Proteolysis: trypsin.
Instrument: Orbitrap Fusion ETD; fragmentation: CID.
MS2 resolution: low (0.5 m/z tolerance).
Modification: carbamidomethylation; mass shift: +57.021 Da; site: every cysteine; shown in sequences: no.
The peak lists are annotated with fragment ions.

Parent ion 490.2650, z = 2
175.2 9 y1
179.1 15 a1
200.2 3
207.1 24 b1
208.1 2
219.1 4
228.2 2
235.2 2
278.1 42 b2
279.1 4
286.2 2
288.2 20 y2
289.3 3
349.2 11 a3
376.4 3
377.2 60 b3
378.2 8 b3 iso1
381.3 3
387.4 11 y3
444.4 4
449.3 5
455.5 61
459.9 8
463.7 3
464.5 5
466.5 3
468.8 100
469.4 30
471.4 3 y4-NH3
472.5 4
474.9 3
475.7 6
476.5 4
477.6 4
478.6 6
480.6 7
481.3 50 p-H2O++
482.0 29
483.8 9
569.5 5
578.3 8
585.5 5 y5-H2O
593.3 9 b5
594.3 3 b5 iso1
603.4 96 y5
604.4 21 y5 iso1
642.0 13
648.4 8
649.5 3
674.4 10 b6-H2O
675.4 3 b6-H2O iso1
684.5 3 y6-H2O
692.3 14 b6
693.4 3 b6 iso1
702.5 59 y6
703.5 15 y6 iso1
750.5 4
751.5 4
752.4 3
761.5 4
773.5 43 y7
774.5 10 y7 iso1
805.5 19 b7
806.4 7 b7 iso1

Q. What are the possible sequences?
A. (+43.01)-YAVDTVLR
Reliability: fairly high, 90%

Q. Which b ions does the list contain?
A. b1, b2, b3, b5, b6 and b7.